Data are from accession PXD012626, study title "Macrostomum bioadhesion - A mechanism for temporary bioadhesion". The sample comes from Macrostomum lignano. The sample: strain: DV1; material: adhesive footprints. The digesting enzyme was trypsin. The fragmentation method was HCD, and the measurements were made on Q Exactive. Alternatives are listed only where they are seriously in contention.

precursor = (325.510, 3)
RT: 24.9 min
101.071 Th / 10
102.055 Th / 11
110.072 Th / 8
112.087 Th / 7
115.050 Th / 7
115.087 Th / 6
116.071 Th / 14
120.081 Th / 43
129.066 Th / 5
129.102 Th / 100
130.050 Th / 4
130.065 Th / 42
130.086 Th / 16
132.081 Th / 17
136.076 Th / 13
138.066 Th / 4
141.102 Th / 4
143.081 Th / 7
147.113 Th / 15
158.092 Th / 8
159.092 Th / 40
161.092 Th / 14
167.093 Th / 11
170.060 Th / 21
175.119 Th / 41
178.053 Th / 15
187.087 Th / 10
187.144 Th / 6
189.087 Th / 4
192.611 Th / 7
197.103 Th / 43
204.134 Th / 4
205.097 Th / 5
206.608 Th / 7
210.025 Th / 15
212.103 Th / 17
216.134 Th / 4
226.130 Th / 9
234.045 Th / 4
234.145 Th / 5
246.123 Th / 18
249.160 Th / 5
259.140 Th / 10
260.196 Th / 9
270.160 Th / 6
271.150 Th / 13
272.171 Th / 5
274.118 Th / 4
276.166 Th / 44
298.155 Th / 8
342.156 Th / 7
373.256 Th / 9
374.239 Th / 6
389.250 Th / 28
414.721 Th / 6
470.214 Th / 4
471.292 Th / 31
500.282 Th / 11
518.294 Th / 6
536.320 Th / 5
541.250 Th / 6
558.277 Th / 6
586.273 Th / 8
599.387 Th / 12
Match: [+57.0215]-GRWEITR
Confidence: 60%
Not ruled out: other [40%]
Precursor neutral mass: 973.508 Da
Marked peaks:
imm. E: 102.055
imm. R-NH3: 112.087
b1: 115.050
y1-NH3: 158.092
imm. W: 159.092
y1: 175.119
y2-NH3: 259.140
b2: 271.150
y2: 276.166
y3: 389.250
y4-H2O: 500.282
y4: 518.294
a4: 558.277
b4: 586.273